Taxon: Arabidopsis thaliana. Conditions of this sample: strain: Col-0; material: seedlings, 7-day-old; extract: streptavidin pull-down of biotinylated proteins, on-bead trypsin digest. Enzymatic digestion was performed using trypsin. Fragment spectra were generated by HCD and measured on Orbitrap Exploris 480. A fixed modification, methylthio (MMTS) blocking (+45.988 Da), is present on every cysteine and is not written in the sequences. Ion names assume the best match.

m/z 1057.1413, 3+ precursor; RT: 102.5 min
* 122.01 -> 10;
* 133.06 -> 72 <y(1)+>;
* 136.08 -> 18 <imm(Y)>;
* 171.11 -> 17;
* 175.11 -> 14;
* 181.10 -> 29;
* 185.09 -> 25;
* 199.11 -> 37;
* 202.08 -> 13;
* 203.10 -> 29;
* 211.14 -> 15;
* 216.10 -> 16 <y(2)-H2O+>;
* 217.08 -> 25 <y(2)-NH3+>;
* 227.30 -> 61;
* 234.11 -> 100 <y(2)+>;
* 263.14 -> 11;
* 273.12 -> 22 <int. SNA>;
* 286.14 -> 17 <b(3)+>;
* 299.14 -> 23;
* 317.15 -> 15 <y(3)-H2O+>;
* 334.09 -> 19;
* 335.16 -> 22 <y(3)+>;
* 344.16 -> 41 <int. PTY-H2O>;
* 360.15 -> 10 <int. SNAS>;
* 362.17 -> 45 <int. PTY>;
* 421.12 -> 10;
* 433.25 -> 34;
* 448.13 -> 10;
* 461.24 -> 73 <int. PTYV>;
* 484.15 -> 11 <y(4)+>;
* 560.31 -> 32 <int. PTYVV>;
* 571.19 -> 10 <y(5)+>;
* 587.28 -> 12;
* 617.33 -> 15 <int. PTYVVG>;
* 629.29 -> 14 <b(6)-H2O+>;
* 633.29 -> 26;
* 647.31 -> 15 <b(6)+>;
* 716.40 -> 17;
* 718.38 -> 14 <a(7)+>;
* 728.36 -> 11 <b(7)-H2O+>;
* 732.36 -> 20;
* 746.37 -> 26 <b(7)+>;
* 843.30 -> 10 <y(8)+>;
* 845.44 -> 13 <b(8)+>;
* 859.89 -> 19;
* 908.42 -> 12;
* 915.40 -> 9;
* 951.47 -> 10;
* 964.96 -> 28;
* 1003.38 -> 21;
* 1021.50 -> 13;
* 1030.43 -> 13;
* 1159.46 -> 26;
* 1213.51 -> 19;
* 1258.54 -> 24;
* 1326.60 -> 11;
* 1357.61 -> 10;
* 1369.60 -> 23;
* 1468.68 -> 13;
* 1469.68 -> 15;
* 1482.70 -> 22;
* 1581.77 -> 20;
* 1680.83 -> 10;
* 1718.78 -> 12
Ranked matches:
* GDIPTYVVGVNADAYSHDEPIISNASCTTN (90%)
Modifications: only the fixed ones
Calculated mass: 3168.4016 Da
Error: +0.2 ppm
Intensity explained: 46%
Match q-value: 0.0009
Measured neutral mass: 3168.402 Da
Specificity: one end was not made by the enzyme